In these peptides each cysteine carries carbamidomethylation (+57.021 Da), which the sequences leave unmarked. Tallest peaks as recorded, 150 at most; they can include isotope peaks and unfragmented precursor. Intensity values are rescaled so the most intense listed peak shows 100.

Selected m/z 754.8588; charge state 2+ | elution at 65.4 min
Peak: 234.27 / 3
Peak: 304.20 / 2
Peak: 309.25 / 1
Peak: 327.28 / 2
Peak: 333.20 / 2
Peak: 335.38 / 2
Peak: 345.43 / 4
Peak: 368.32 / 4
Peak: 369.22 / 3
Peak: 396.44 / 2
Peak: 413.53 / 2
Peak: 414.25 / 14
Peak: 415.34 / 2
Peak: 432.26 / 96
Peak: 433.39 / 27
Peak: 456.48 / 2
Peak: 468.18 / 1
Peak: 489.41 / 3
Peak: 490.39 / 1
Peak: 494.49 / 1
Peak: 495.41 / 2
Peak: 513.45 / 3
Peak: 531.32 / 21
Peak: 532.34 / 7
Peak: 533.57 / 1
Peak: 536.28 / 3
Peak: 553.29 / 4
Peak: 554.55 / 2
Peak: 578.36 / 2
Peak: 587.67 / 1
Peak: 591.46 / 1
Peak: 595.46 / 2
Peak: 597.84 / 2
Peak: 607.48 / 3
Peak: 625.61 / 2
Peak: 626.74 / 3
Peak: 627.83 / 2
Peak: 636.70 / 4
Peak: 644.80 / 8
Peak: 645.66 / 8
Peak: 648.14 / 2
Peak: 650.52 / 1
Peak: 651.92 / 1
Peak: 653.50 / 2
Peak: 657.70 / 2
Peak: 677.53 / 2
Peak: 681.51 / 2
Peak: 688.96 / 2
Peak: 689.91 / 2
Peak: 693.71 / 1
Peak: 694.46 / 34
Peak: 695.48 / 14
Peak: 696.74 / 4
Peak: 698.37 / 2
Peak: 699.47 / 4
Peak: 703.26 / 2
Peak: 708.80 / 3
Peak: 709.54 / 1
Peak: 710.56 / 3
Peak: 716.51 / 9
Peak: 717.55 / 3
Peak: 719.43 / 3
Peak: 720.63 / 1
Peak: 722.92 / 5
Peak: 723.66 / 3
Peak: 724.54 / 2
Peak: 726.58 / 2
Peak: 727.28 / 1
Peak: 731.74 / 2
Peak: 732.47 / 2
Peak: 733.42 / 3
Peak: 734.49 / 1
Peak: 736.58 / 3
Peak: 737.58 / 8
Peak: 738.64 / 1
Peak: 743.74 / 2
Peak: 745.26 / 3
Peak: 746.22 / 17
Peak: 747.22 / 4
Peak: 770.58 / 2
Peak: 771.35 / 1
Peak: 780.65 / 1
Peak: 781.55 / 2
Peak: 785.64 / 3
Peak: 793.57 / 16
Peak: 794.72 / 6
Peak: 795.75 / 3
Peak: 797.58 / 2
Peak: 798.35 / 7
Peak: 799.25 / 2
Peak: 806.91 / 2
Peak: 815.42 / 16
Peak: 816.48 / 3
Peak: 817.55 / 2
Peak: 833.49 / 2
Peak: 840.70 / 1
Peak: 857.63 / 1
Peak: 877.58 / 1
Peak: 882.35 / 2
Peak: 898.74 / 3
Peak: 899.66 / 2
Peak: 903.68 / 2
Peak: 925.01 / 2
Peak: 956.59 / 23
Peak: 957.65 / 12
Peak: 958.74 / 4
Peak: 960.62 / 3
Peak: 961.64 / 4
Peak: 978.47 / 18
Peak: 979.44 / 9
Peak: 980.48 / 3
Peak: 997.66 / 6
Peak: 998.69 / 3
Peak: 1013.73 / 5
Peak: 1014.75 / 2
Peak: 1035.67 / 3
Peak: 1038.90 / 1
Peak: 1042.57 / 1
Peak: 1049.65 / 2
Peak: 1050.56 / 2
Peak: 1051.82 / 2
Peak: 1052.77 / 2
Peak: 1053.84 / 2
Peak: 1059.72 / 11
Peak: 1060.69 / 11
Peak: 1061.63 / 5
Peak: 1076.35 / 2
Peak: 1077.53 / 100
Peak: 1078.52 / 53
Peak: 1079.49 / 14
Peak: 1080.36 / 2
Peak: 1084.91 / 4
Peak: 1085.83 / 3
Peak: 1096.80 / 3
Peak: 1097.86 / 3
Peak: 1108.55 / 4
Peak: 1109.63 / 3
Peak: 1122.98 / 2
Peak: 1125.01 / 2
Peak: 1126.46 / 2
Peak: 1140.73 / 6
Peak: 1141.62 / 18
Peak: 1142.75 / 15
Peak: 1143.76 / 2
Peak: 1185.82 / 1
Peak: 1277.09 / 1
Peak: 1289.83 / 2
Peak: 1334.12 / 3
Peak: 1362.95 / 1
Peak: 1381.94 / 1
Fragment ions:
234.27	y2
335.38	y3
368.32	b3
414.25	y4-H2O
432.26	y4
433.39	y4 13C
513.45	y5-H2O
531.32	y5
532.34	y5 13C
536.28	b5-NH3
553.29	b5
644.80	y11(2+)
694.46	y6
695.48	y6 13C
698.37	b6-H2O
716.51	b6
717.55	b6 13C
746.22	precursor-H2O(2+)
793.57	y7
794.72	y7 13C
798.35	b7-NH3
799.25	b7-NH3 13C
815.42	b7
816.48	b7 13C
956.59	y8
957.65	y8 13C
978.47	b8
979.44	b8 13C
1077.53	b9
1078.52	b9 13C
1141.62	y10
1142.75	y10 13C
Proposed peptide: GYM[Oxidation]GQYVYVPTSK, very strong
Theoretical neutral mass: 1507.7017 Da
Error: +0.9 ppm
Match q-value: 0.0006
Protein: Uncharacterized protein (HNR31_002583, A0A7V9Z882)
Taxon: Thermaerobacillus caldiproteolyticus
Observed mass: 1507.703 Da
Order taken from the database: G1-Y2, G4-Q5, S12-K13

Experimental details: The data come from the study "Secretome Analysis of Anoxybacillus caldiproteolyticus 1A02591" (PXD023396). Taxon: Thermaerobacillus caldiproteolyticus. Sample conditions: strain: 1A02591; material: culture supernatant (secretome); medium: casein medium (0.3% casein, 0.2% yeast extract, artificial seawater, pH 7.5); time: 12 h growth at 55°C; extract: TCA/acetone precipitated proteins, trypsin digest; genome: JAEILW000000000. Proteolysis: trypsin. Acquired on LTQ Orbitrap Elite with CID. Fragment tolerance: 0.5 m/z.